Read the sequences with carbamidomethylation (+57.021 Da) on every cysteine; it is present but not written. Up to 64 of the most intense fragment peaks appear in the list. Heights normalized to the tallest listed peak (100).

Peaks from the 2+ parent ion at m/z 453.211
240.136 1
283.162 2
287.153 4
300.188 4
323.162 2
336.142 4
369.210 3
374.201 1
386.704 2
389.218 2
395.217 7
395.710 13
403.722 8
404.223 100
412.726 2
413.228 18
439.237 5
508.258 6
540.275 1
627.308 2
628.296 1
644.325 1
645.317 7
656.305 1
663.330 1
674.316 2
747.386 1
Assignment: R(+6.02)HS(+79.97)GGGSR(+6.02)
Assignment confidence: 0.99
Lower-ranked matches: none
Elemental formula: C18[13C]12H53N16O14P
Explained intensity: 65%
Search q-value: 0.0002
Protein match: CLK4-associating serine/arginine rich protein (CLASRP, Q8N2M8)
Residues: 441-448
Taxon: Homo sapiens
Interpreted peaks:
  283.162 b2-17
  300.188 b2
  323.162 y7-98^2
  369.210 b3-98
  404.223 precursor-98^2
  439.237 y5
  508.258 y6-98
  540.275 b6-98
  627.308 b7-98
  645.317 y7-98

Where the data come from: The analysed material came from Homo sapiens. The sample: strain: Jurkat (CD22BBz CAR clone) co-incubated with NALM6; material: cells; time: 15 min co-incubation; extract: phosphopeptides (TiO2 and Fe-NTA enrichment); fraction: high pH fraction 11. Enzyme: trypsin. MS2 spectra: HCD, acquired on Q Exactive HF-X.